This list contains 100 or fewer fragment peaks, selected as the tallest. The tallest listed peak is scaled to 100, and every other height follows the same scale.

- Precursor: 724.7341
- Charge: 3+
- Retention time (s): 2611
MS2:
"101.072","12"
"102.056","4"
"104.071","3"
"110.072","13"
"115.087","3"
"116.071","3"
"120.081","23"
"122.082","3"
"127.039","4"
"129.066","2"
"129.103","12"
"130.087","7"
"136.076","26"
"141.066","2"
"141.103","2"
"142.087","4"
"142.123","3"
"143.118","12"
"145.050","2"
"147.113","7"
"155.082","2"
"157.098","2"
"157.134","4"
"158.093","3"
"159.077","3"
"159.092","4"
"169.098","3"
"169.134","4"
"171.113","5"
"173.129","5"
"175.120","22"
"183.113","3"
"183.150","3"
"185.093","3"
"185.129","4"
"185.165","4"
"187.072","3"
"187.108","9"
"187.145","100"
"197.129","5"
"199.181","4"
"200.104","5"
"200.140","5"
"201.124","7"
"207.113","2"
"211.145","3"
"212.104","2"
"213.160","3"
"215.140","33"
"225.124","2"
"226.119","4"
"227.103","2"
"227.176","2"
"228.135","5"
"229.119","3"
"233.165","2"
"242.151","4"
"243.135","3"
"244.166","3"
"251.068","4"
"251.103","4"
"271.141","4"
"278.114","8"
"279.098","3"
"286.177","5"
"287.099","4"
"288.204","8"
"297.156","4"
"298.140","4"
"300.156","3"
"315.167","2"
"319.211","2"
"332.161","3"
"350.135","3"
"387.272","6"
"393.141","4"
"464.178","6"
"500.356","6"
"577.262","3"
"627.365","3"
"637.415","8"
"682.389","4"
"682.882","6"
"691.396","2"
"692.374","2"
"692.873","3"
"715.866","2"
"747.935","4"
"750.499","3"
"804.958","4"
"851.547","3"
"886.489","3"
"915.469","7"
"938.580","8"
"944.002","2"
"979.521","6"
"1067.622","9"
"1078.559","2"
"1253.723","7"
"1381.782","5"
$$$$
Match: TLADYNIQK[Carboxymethyl]ESTLHLVLR
Conf.: 35%
Alternative assignments: TLADYNIQK[Carboxymethyl]ESTIHLVLR (confidence 35%)
The sequence fits with Ile and with Leu.
Measured neutral mass: 2171.180 Da
Peaks accounted for (top candidate): [(175.120, "y(1)"), (288.204, "y(2)"), (387.272, "y(3)"), (500.356, "y(4)"), (637.415, "y(5)"), (319.211, "y(5)++"), (750.499, "y(6)"), (851.547, "y(7)"), (938.580, "y(8)"), (1067.622, "y(9)"), (1253.723, "y(10)"), (627.365, "y(10)++"), (1381.782, "y(11)"), (691.396, "y(11)++"), (747.935, "y(12)++"), (804.958, "y(13)++"), (886.489, "y(14)++"), (944.002, "y(15)++"), (979.521, "y(16)++"), (215.140, "b(2)"), (286.177, "b(3)"), (158.093, "y(1)-NH3"), (682.389, "y(11)-H2O++"), (682.882, "y(11)-NH3++"), (197.129, "b(2)-H2O"), (187.145, "a(2)"), (157.134, "int(LA-CO)"), (159.077, "int(AD-CO)"), (185.129, "int(LA)"), (185.165, "int(LV-CO)"), (187.072, "int(AD)"), (200.140, "int(NI-CO)"), (213.160, "int(LV)"), (228.135, "int(NI)"), (242.151, "int(IQ)"), (251.103, "int(DY-CO)"), (278.114, "int(YN)"), (279.098, "int(DY)"), (300.156, "int(LAD)"), (315.167, "int(QK[Carboxymethyl])"), (350.135, "int(ADY)"), (393.141, "int(DYN)"), (464.178, "int(ADYN)"), (101.072, "Q immonium"), (102.056, "E immonium"), (110.072, "H immonium"), (136.076, "Y immonium")]

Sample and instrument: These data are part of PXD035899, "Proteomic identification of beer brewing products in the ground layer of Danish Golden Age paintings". Palaeoproteomic analysis of the ground layer of canvas paintings from the Danish Golden Age, to identify the protein-based materials used. Samples from ten paintings were digested and measured by LC-MS/MS alongside laboratory blanks, and the data were also processed with a metabolomics workflow. Experimental condition: material: painting ground layer (canvas). Protease: trypsin. Run on Q Exactive HF, fragmented with HCD.